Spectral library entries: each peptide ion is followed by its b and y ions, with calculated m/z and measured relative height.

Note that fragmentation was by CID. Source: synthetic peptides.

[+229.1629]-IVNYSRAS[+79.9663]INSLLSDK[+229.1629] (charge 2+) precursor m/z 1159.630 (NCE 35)
1118.662 = 100 <y8>
971.995 = 93 <b15^2>
376.276 = 91 <y1>
1033.599 = 61 <b7>
1005.578 = 56 <y7>
1942.984 = 36 <b15>
891.535 = 29 <y6>
691.419 = 27 <y4>
962.562 = 26 <b6>
578.335 = 23 <y3>
804.503 = 22 <y5>
1285.660 = 20 <y9>
1427.724 = 15 <b10>
556.366 = 14 <b3>
714.366 = 14 <b10^2>
988.506 = 14 <y15^2>
914.482 = 13 <b14^2>
491.303 = 12 <y2>
870.966 = 12 <b13^2>
719.429 = 11 <b4>
806.461 = 10 <b5>
1827.957 = 9 <b14>
814.424 = 8 <b12^2>
881.951 = 8 <y13^2>
1740.925 = 8 <b13>
657.344 = 7 <b9^2>
1200.598 = 7 <b8>
1313.682 = 7 <b9>
1356.697 = 7 <y10>
1512.798 = 7 <y11>
1599.830 = 7 <y12>
442.323 = 6 <b2>
1514.757 = 6 <b11>
756.903 = 5 <y11^2>
757.882 = 5 <b11^2>
800.419 = 5 <y12^2>
1762.894 = 5 <y13>
343.254 = 4 <b1>
559.835 = 4 <y8^2>
643.334 = 4 <y9^2>
1627.841 = 4 <b12>
600.802 = 3 <b8^2>
678.852 = 3 <y10^2>
1976.005 = 2 <y15>
1876.937 = 1 <y14>

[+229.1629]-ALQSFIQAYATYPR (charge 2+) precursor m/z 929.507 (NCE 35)
1316.663 = 100 <y11>
542.350 = 98 <b3>
776.450 = 96 <b5>
889.534 = 93 <b6>
969.479 = 77 <y8>
841.420 = 69 <y7>
414.291 = 68 <b2>
1082.563 = 63 <y9>
1088.630 = 59 <b8>
1017.593 = 58 <b7>
1444.722 = 57 <y12>
1557.806 = 54 <y13>
301.207 = 46 <b1>
629.382 = 44 <b4>
1229.631 = 41 <y10>
1251.693 = 41 <b9>
607.320 = 38 <y5>
770.383 = 38 <y6>
536.283 = 22 <y4>
1322.731 = 19 <b10>
435.235 = 16 <y3>
1423.778 = 15 <b11>
1683.894 = 10 <b13>
272.172 = 7 <y2>
658.835 = 3 <y11^2>
779.407 = 3 <y13^2>
1586.842 = 2 <b12>
421.214 = 1 <y7^2>
485.243 = 1 <y8^2>

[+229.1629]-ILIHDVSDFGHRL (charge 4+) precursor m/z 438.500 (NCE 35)
561.821 = 100 <b8^2>
315.180 = 98 <y5^2>
482.283 = 31 <y4>
569.422 = 28 <b3>
523.257 = 27 <y9^2>
425.262 = 22 <y3>
411.258 = 21 <b5^2>
353.744 = 14 <b4^2>
591.786 = 14 <y10^2>
213.135 = 13 <y3^2>
456.338 = 12 <b2>
394.860 = 11 <y10^3>
460.792 = 10 <b6^2>
241.645 = 7 <y4^2>
465.743 = 7 <y8^2>
504.308 = 7 <b7^2>
288.203 = 6 <y2>
663.866 = 6 <b10^2>
416.209 = 5 <y7^2>
540.633 = 4 <b12^3>
629.352 = 4 <y5>
635.356 = 4 <b9^2>
343.254 = 3 <b1>
831.411 = 3 <y7>
372.693 = 2 <y6^2>
706.481 = 2 <b4>
470.249 = 1 <y12^3>
488.600 = 1 <b11^3>
744.379 = 1 <y6>

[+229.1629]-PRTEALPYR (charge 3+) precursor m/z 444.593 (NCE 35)
435.235 = 100 <y3>
579.329 = 82 <b8^2>
357.211 = 61 <b4^2>
497.798 = 48 <b7^2>
449.271 = 38 <b6^2>
619.356 = 33 <y5>
175.119 = 30 <y1>
392.729 = 23 <b5^2>
548.319 = 21 <y4>
242.166 = 16 <b2^2>
425.227 = 11 <y7^2>
897.536 = 10 <b6>
218.121 = 8 <y3^2>
784.451 = 8 <b5>
292.690 = 7 <b3^2>
338.182 = 7 <y2>
310.182 = 5 <y5^2>
748.399 = 5 <y6>
849.446 = 5 <y7>
274.663 = 3 <y4^2>
374.703 = 3 <y6^2>
503.277 = 3 <y8^2>

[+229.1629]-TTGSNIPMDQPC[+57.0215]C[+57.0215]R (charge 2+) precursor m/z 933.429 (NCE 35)
1146.566 = 100 <b9>
720.292 = 98 <y5>
803.446 = 50 <b6>
1063.412 = 47 <y8>
690.362 = 24 <b5>
592.233 = 13 <y4>
1274.625 = 13 <b10>
1176.496 = 5 <y9>
1535.640 = 5 <y13>
331.218 = 3 <b1>
576.319 = 3 <b4>
835.319 = 3 <y6>
1031.539 = 3 <b8>
1434.592 = 3 <y12>
489.287 = 2 <b3>
532.210 = 2 <y8^2>
689.289 = 2 <y11^2>
966.359 = 2 <y7>
1290.539 = 2 <y10>
1377.571 = 2 <y11>
432.266 = 1 <b2>
588.752 = 1 <y9^2>
1691.739 = 1 <b13>

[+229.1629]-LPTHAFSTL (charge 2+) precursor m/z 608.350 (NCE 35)
448.763 = 100 <b6^2>
375.229 = 83 <b5^2>
492.279 = 50 <b7^2>
339.710 = 30 <b4^2>
749.451 = 24 <b5>
678.414 = 18 <b4>
542.803 = 12 <b8^2>
541.355 = 9 <b3>
896.519 = 8 <b6>
343.254 = 6 <b1>
467.250 = 5 <y4>
873.446 = 5 <y8>
675.346 = 4 <y6>
538.287 = 3 <y5>
233.150 = 2 <y2>
983.551 = 2 <b7>
320.182 = 1 <y3>
440.307 = 1 <b2>

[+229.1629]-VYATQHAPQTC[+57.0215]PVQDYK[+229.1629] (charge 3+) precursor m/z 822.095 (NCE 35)
732.871 = 100 <y10^2>
1000.541 = 87 <b7>
978.546 = 59 <y6>
768.390 = 47 <y11^2>
792.445 = 46 <b5>
376.276 = 38 <y1>
743.869 = 35 <b11^2>
963.472 = 34 <b15^2>
929.504 = 32 <b6>
539.339 = 30 <y2>
500.774 = 25 <b7^2>
1097.594 = 22 <b8>
782.425 = 20 <y4>
1464.735 = 20 <y10>
465.256 = 19 <b6^2>
654.366 = 18 <y3>
1486.731 = 18 <b11>
613.330 = 16 <b9^2>
663.854 = 14 <b10^2>
1138.576 = 14 <y7>
664.387 = 11 <b4>
1239.624 = 11 <y8>
620.316 = 9 <y8^2>
1045.004 = 9 <b16^2>
563.339 = 8 <b3>
569.792 = 8 <y7^2>
836.919 = 8 <y12^2>
1068.523 = 8 <y16^2>
441.250 = 6 <y5^2>
489.777 = 6 <y6^2>
841.930 = 6 <b13^2>
905.959 = 6 <b14^2>
1326.700 = 6 <b10>
329.239 = 5 <b1>
492.302 = 5 <b2>
881.493 = 5 <y5>
900.949 = 4 <y13^2>
951.472 = 4 <y14^2>
549.301 = 3 <b8^2>
684.345 = 3 <y9^2>
1535.773 = 1 <y11>

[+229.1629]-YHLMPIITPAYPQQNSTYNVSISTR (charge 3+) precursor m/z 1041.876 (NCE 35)
963.471 = 100 <y17^2>
1013.995 = 67 <y18^2>
999.029 = 61 <b15^2>
797.895 = 50 <y14^2>
774.417 = 44 <b4>
879.426 = 44 <y15^2>
1594.782 = 44 <y14>
1198.686 = 39 <b8>
683.891 = 33 <b10^2>
765.423 = 33 <b11^2>
942.008 = 33 <b14^2>
984.554 = 33 <b6>
1097.638 = 33 <b7>
1529.839 = 33 <b11>
563.315 = 28 <y5>
1241.612 = 28 <y11>
643.377 = 22 <b3>
776.426 = 22 <y7>
871.470 = 22 <b5>
877.979 = 22 <b13^2>
1925.935 = 22 <y17>
492.781 = 17 <b6^2>
685.339 = 17 <y12^2>
749.368 = 17 <y13^2>
813.949 = 17 <b12^2>
914.945 = 17 <y16^2>
939.489 = 17 <y8>
1093.069 = 17 <b17^2>
1127.569 = 17 <y10>
1174.601 = 17 <b18^2>
1175.605 = 17 <y21^2>
1281.157 = 17 <b20^2>
1324.673 = 17 <b21^2>
1366.775 = 17 <b10>
1369.671 = 17 <y12>
363.199 = 11 <y3>
387.712 = 11 <b4^2>
470.248 = 11 <y8^2>
530.292 = 11 <b2>
549.323 = 11 <b7^2>
564.288 = 11 <y10^2>
599.846 = 11 <b8^2>
648.373 = 11 <b9^2>
662.383 = 11 <y6>
1070.537 = 11 <y19^2>
1231.622 = 11 <b19^2>
1297.668 = 11 <y23^2>
1381.215 = 11 <b22^2>
1626.891 = 11 <b12>
476.283 = 6 <y4>
621.310 = 6 <y11^2>
1295.738 = 6 <b9>
1366.197 = 6 <y24^2>
1424.731 = 6 <b23^2>
1475.255 = 6 <b24^2>
1497.729 = 6 <y13>

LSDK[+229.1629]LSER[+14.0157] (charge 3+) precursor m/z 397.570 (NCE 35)
495.793 = 100 <y6^2>
405.209 = 45 <y3>
539.309 = 42 <y7^2>
337.208 = 41 <b4^2>
518.293 = 30 <y4>
438.279 = 13 <y5^2>
201.123 = 12 <b2>
318.177 = 8 <y2>
673.408 = 7 <b4>
316.150 = 5 <b3>
189.135 = 4 <y1>
437.266 = 3 <b6^2>
501.787 = 1 <b7^2>

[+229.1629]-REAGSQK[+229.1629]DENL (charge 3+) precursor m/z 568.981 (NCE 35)
531.785 = 100 <y7^2>
665.878 = 25 <b8^2>
560.296 = 12 <y8^2>
488.269 = 10 <y6^2>
730.405 = 10 <b5>
787.420 = 8 <b10^2>
429.735 = 5 <b6^2>
515.314 = 5 <b2>
608.364 = 5 <b7^2>
258.161 = 3 <b2^2>
490.214 = 3 <y4>
847.472 = 3 <y5>